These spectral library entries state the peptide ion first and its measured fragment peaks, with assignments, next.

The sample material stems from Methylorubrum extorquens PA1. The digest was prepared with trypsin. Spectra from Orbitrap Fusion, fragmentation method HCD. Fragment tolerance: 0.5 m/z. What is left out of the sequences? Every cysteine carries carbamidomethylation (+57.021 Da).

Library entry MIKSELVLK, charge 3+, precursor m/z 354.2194
110.3 ... 6
120.2 ... 4
129.1 ... 100 "y1-18"
130.2 ... 50
136.1 ... 5
140.1 ... 3
143.2 ... 5
147.1 ... 48 "y1"
155.0 ... 8
157.1 ... 7
171.2 ... 5
172.1 ... 14
173.2 ... 8
175.0 ... 11
182.2 ... 3
183.2 ... 3
185.2 ... 15
197.3 ... 5
198.3 ... 4
199.3 ... 4
213.3 ... 6
217.2 ... 25 "a2"
218.1 ... 5
226.2 ... 5
227.2 ... 3
229.2 ... 12
230.3 ... 3
242.2 ... 8
243.2 ... 5
248.0 ... 6
252.0 ... 3
253.1 ... 7
260.1 ... 37 "y2"
261.0 ... 6
266.9 ... 6
280.2 ... 3
283.2 ... 3
285.1 ... 9
288.3 ... 4
293.2 ... 6
300.0 ... 3
301.0 ... 4
302.2 ... 9
303.2 ... 6
309.1 ... 7
313.8 ... 9
314.9 ... 7
317.3 ... 4
318.2 ... 4
319.1 ... 14
325.5 ... 4
327.3 ... 4
328.3 ... 4
330.1 ... 18
338.4 ... 3
349.1 ... 9
359.4 ... 12 "y3"
363.6 ... 11
367.2 ... 6
373.0 ... 9 "b3"
387.2 ... 4
390.9 ... 5
393.4 ... 3
400.4 ... 10
401.2 ... 3
408.0 ... 3
408.9 ... 8
411.1 ... 5
412.3 ... 4
419.9 ... 3
421.3 ... 3
428.6 ... 7
429.2 ... 7
430.1 ... 6
440.2 ... 7
441.1 ... 3
452.1 ... 12
458.1 ... 5
459.3 ... 4
468.3 ... 4
470.5 ... 4
472.5 ... 9 "y4"
480.1 ... 6
489.4 ... 3
529.5 ... 5
539.3 ... 5
543.4 ... 3
557.3 ... 4
582.4 ... 3
625.4 ... 3
634.4 ... 4
652.5 ... 5
662.5 ... 3
670.5 ... 6
680.7 ... 3
688.5 ... 15 "y6"
689.5 ... 16
762.4 ... 5
816.6 ... 7 "y7"
817.7 ... 9
P(correct): 99%

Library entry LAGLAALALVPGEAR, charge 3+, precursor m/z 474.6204
120.3 ... 7
129.3 ... 4
130.1 ... 5
143.2 ... 4
147.1 ... 5
157.2 ... 7
158.1 ... 5
173.3 ... 5
175.0 ... 15 "y1"
185.2 ... 7 "b2"
203.3 ... 4
217.2 ... 7
242.2 ... 7 "b3"
245.2 ... 5
246.1 ... 21 "y2"
260.2 ... 6
265.1 ... 38 "y5(2+)"
284.2 ... 6
287.2 ... 4
288.0 ... 4
288.8 ... 6
294.4 ... 8
301.3 ... 6
302.2 ... 4
303.4 ... 8
316.2 ... 7
317.0 ... 4
327.2 ... 7
329.3 ... 4
331.3 ... 7
341.2 ... 6
341.9 ... 5
350.8 ... 6
355.2 ... 4 "b4"
359.2 ... 7
367.8 ... 4
375.2 ... 5 "y3"
384.2 ... 6
395.3 ... 4
398.2 ... 6
402.7 ... 4
410.6 ... 7
415.3 ... 7
416.3 ... 4
418.2 ... 5
419.3 ... 4
421.2 ... 6
423.1 ... 6
426.3 ... 4 "b5"
427.2 ... 4
432.3 ... 15 "y4"
433.2 ... 6 "y4+i"
439.2 ... 7
440.3 ... 6
443.8 ... 4
453.3 ... 4
455.4 ... 4
457.2 ... 7
462.4 ... 7
463.4 ... 4
469.3 ... 5
490.2 ... 35
491.2 ... 9
494.4 ... 5
497.4 ... 12 "b6"
498.3 ... 9
507.2 ... 4
511.2 ... 4
512.4 ... 10 "y5-17"
529.3 ... 100 "y5"
530.4 ... 34 "y5+i"
531.2 ... 6
539.3 ... 6
540.3 ... 4
541.3 ... 5
565.6 ... 8
566.5 ... 5
568.4 ... 16
569.4 ... 6
575.4 ... 15
576.3 ... 5
593.6 ... 4
603.5 ... 21
604.3 ... 12
610.4 ... 18 "b7 or y6-18"
611.4 ... 5
628.5 ... 7 "y6"
629.5 ... 5
653.6 ... 6
663.3 ... 4
664.5 ... 4
681.5 ... 13 "b8"
682.5 ... 10
722.7 ... 6
723.6 ... 4
724.6 ... 5
741.6 ... 8
794.6 ... 5 "b9"
819.6 ... 6
847.5 ... 4
P(correct): 99%